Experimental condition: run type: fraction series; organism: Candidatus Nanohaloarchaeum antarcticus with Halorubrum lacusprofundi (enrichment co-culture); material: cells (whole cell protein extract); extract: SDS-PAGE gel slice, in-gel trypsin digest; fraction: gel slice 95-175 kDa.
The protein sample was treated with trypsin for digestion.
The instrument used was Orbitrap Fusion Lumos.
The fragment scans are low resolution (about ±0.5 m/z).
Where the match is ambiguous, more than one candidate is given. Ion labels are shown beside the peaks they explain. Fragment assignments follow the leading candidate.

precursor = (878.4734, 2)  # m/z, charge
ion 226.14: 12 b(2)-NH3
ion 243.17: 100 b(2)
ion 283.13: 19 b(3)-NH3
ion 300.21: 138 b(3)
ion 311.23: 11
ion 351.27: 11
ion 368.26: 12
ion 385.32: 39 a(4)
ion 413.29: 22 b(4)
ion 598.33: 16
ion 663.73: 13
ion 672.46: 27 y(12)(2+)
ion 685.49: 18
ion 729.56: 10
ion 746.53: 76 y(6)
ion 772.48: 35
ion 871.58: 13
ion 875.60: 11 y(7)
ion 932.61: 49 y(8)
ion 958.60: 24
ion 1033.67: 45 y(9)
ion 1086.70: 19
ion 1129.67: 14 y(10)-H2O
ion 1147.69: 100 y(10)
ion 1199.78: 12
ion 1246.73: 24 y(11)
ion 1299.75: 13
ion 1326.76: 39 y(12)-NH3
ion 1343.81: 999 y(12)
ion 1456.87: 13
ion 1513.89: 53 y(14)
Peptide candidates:
#1 NQGIPVNTGEPIVVYR (secure, 99%)
Modifications: none; Theoretical neutral mass: 1754.9315 Da; Precursor mass error: +0.4 ppm; Backbone bonds with an ion: 9 of 15; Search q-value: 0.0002; Order not fixed by the main ion series: N1-Q2, P11-R16